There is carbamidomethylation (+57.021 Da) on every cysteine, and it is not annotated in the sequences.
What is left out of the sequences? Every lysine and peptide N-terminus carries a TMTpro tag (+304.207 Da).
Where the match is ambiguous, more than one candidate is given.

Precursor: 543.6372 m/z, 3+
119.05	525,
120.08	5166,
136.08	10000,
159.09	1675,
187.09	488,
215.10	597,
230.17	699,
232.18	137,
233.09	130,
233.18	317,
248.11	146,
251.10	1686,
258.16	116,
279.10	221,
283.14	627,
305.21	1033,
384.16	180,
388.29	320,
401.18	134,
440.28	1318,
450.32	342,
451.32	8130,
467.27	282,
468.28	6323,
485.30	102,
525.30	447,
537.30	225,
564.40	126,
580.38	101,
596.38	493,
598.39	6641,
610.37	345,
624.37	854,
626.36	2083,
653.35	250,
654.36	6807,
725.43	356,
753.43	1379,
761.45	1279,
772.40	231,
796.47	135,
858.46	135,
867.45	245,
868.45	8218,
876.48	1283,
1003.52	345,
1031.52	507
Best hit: YWVDYFK (near certain)
Modifications: only the fixed ones
Elemental formula: C69[13C]14H115N11[15N]4O18
Calculated mass: 1627.8896 Da
Backbone bonds with an ion: 6 of 6
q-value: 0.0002
Stretches of unproven order: none
What each peak is:
119.05	525 "unknown",
120.08	5166 "imm F",
136.08	10000 "imm Y",
159.09	1675 "imm W",
187.09	488 "unknown",
215.10	597 "int. VD",
230.17	699 "unknown",
232.18	137 "unknown",
233.09	130 "unknown",
233.18	317 "unknown",
248.11	146 "unknown",
251.10	1686 "int. DY-CO",
258.16	116 "unknown",
279.10	221 "int. DY",
283.14	627 "unknown",
305.21	1033 "whole tag",
384.16	180 "unknown",
388.29	320 "unknown",
401.18	134 "int. WVD",
440.28	1318 "a1",
450.32	342 "unknown",
451.32	8130 "y1",
467.27	282 "unknown",
468.28	6323 "b1",
485.30	102 "unknown",
525.30	447 "unknown",
537.30	225 "unknown",
564.40	126 "unknown",
580.38	101 "y2-H2O",
596.38	493 "unknown",
598.39	6641 "y2",
610.37	345 "unknown",
624.37	854 "unknown",
626.36	2083 "a2",
653.35	250 "unknown",
654.36	6807 "b2",
725.43	356 "a3",
753.43	1379 "b3",
761.45	1279 "y3",
772.40	231 "unknown",
796.47	135 "unknown",
858.46	135 "y4-H2O",
867.45	245 "unknown",
868.45	8218 "b4",
876.48	1283 "y4",
1003.52	345 "a5",
1031.52	507 "b5"

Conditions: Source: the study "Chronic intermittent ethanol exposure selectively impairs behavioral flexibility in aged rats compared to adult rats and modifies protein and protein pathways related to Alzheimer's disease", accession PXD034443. Sample source (organism): Rattus norvegicus. Sample conditions: material: hippocampus; time: young adult (8 weeks old at start); tmt mix: ethanol gavage and water gavage rats; fraction: 16. Proteins were cut into peptides with trypsin. Source instrument: Q Exactive HF.